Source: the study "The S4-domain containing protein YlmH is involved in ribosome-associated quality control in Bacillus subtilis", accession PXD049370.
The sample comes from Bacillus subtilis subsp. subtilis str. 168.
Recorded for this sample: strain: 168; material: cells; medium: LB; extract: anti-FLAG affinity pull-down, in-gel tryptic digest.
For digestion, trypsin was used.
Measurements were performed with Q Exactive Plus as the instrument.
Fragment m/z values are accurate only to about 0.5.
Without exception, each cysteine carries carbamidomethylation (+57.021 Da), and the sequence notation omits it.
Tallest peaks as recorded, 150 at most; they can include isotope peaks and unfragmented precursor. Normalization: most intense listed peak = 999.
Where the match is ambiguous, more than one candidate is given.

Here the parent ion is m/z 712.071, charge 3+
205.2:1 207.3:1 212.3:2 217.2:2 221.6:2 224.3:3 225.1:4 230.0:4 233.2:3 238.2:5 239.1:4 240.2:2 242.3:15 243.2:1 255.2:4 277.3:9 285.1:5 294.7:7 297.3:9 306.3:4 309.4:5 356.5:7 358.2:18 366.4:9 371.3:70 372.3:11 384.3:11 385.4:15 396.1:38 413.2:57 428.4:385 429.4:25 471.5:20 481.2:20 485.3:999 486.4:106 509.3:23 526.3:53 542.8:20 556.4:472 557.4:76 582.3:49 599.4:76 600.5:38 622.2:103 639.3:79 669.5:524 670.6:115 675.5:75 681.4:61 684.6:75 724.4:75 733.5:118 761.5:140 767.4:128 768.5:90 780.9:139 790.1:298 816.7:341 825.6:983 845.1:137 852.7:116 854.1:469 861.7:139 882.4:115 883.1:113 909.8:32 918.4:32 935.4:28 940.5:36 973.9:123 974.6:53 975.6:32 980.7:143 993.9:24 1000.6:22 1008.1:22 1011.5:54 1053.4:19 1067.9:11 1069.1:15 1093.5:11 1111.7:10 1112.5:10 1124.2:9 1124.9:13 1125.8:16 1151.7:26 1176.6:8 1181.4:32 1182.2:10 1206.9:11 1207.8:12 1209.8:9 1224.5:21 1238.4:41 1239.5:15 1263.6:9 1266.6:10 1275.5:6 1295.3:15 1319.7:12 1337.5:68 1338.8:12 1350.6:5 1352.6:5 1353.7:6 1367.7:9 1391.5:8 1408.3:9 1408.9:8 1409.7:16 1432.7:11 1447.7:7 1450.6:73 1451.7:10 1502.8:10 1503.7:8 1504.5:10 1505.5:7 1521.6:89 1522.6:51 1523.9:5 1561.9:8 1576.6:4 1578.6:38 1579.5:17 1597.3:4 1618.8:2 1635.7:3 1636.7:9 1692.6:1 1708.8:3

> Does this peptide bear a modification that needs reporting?
None to report.

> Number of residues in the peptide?
23 residues.

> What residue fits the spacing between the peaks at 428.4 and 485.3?
That is a gap of 56.9, so it matches glycine (G) (residue mass 57.0).

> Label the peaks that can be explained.
371.3 [y3]; 372.3 [y3 isotope]; 413.2 [b5]; 428.4 [y4]; 429.4 [y4 isotope]; 485.3 [y5]; 486.4 [y5 isotope]; 509.3 [b6-NH3]; 526.3 [b6]; 556.4 [y6]; 557.4 [y6 isotope]; 669.5 [y7]; 670.6 [y7 isotope]; 724.4 [b16-H2O++]; 733.5 [b16++]; 767.4 [b8]; 768.5 [y8]; 780.9 [b17-H2O++]; 790.1 [b17++]; 816.7 [b18-H2O++]; 825.6 [y9 or b18++]; 845.1 [b19-H2O++]; 852.7 [y18-H2O++]; 854.1 [b19++]; 861.7 [y18++]; 882.4 [b20++]; 980.7 [b22++]; 1151.7 [b12]

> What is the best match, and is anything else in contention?
GAGNILLKPASEGTGVIAGGPVR
P(correct): 0.99

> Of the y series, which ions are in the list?
y3, y4, y5, y6, y7, y8 and y18.

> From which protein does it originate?
Small ribosomal subunit protein uS5 (rpsE, P21467), residues 90 to 112.